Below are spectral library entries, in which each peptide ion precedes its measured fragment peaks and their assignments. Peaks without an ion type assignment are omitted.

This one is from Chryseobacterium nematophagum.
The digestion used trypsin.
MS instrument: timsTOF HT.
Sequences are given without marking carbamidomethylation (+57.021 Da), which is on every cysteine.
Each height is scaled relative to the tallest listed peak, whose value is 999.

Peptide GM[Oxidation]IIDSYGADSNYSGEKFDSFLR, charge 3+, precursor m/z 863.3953
  318.149(165) (b3)
  431.233(125) (b4)
  546.262(93) (b5)
  615.283(21) (b6-H2O)
  633.289(73) (b6)
  778.347(31) (b7-H2O)
  784.398(25) (y6)
  795.379(40) (y21(3+))
  796.357(53) (b7)
  842.056(21) (precursor-CH4SO(3+))
  842.388(47) (precursor-CH4SO(3+) iso1)
  868.399(57) (y15(2+))
  1098.563(41) (y9)
  1185.584(31) (y10)
  1348.649(22) (y11)
  1549.732(82) (y13)
  1664.759(73) (y14)
  1792.814(401) (y16)
  1955.881(169) (y17)
  2042.915(250) (y18)
  2139.926(46) (y19-H2O)
  2157.939(880) (y19)
  2253.015(42) (y20-H2O)
  2271.025(589) (y20)
  2384.111(338) (y21)
  2588.171(999) (precursor)
How sure: near certain

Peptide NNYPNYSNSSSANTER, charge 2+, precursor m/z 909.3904
  229.096(21) (b2)
  364.161(45) (a3)
  374.150(23) (b3-H2O)
  375.132(21) (b3-NH3)
  375.166(26) (NYP internal)
  392.157(232) (b3)
  519.254(48) (y4)
  603.253(44) (b5)
  677.321(37) (y6)
  738.327(24) (a6)
  749.294(57) (b6-NH3)
  764.351(92) (y7)
  766.318(91) (b6)
  836.321(28) (b7-NH3)
  851.387(73) (y8)
  852.369(16) (y15(2+))
  852.874(22) (y15(2+) iso1)
  853.351(23) (b7)
  965.427(80) (y9)
  1035.429(21) (y10-NH3)
  1036.407(27) (b9-H2O)
  1052.463(194) (y10)
  1215.527(62) (y11)
  1409.595(56) (y13-NH3)
  1426.622(999) (y13)
  1572.667(47) (y14-NH3)
  1589.687(502) (y14)
  1817.778(973) (precursor)
How sure: near certain